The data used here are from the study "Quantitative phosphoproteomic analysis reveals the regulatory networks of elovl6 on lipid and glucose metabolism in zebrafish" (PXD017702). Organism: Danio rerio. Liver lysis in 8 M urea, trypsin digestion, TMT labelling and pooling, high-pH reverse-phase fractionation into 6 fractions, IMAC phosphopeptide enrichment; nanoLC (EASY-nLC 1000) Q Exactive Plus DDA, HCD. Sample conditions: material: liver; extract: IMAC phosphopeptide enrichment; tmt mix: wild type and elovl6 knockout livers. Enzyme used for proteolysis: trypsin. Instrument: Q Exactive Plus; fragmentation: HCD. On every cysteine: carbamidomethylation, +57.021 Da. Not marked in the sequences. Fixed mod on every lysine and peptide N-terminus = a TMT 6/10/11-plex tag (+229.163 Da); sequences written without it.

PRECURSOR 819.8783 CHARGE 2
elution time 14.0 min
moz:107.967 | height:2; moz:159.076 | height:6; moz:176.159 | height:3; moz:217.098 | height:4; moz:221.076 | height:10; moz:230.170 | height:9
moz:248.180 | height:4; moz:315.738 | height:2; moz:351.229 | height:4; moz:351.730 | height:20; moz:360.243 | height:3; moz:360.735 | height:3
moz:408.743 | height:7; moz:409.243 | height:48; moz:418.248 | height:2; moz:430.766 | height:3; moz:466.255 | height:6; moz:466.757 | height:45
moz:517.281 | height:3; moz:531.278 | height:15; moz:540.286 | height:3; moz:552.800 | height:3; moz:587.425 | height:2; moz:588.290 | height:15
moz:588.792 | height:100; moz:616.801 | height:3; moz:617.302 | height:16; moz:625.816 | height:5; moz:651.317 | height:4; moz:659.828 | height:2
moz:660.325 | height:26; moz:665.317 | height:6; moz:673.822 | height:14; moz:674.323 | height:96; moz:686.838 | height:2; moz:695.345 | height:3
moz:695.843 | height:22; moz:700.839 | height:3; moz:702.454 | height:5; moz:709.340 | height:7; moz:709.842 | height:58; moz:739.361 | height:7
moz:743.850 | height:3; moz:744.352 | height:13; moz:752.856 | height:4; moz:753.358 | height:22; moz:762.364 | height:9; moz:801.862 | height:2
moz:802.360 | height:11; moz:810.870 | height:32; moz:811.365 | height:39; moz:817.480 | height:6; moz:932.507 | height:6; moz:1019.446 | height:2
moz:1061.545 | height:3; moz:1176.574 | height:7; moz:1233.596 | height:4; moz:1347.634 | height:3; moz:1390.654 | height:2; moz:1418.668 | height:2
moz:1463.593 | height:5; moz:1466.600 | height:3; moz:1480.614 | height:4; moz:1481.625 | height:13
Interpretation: KDDDEDGNASD
How sure: 99%
Modifications: only the fixed ones | Chemical formula: C59[13C]8H105N15[15N]2O30 | Monoisotopic mass: 1637.7422 Da | Precursor mass error: -0.1 ppm | Share of listed intensity explained: 58% | Bond coverage: 10 of 10 | Protein match: Pseudouridylate synthase 1 homolog (pus1, F1QWW1) | Position in protein: 402-412 | Taxon: Danio rerio | Stretches of unproven order: none
Labelled peaks: 588.792: b6²⁺; 674.323: b8²⁺; 709.842: b9²⁺; 811.365: precursor-NH3²⁺; 810.870: precursor-H2O²⁺; 753.358: b10²⁺; 617.302: b7²⁺; 531.278: b5²⁺; 744.352: b10-H2O²⁺; 221.076: y2; 230.170: tag ion; 1176.574: b6; 932.507: b4; 159.076: AS internal; 665.317: b8-H2O²⁺; 817.480: b3; 702.454: b2; 1233.596: b7; 1347.634: b8; 1061.545: b5; 700.839: b9-H2O²⁺; 587.425: b1; 1418.668: b9